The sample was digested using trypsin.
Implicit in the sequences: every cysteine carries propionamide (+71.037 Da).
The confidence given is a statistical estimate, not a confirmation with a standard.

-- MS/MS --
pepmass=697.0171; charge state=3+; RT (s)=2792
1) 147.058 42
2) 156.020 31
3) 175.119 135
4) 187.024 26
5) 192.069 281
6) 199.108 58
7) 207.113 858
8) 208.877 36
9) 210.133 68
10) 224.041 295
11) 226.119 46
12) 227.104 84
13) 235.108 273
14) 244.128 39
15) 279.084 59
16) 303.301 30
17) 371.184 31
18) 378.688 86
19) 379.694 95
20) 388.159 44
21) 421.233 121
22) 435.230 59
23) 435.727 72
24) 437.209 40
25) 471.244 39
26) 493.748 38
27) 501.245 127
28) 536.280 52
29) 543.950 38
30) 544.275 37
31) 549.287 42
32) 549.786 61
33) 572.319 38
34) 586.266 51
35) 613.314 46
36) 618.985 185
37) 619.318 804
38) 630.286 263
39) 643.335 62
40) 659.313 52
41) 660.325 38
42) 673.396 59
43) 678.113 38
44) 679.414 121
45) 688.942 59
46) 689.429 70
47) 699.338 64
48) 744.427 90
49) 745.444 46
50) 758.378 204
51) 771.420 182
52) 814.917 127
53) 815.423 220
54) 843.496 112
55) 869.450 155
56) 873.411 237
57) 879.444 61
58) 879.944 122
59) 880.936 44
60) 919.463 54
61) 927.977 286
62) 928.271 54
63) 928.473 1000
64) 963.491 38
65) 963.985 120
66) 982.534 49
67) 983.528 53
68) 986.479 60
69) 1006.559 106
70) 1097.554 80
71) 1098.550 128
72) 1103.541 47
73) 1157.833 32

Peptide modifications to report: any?
No, there is none to report.

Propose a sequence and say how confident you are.
#1 YAPEFREPLIDKEYYR, very strong

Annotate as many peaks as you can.
y1 = 175.119; a2 = 207.113; b2 = 235.108; y5-NH3²⁺ = 371.184; y5²⁺ = 379.694; y6²⁺ = 437.209; y7²⁺ = 493.748; y3 = 501.245; y14³⁺ = 618.985; y4 = 630.286; internal PEFRE = 659.313; y5 = 758.378; y12²⁺ = 814.917; y12²⁺+i = 815.423; y6 = 873.411; y13²⁺ = 879.444; y13²⁺+i = 879.944; y14-NH3²⁺ = 919.463; y14²⁺ = 927.977; y15²⁺ = 963.491; y7 = 986.479; b9 = 1103.541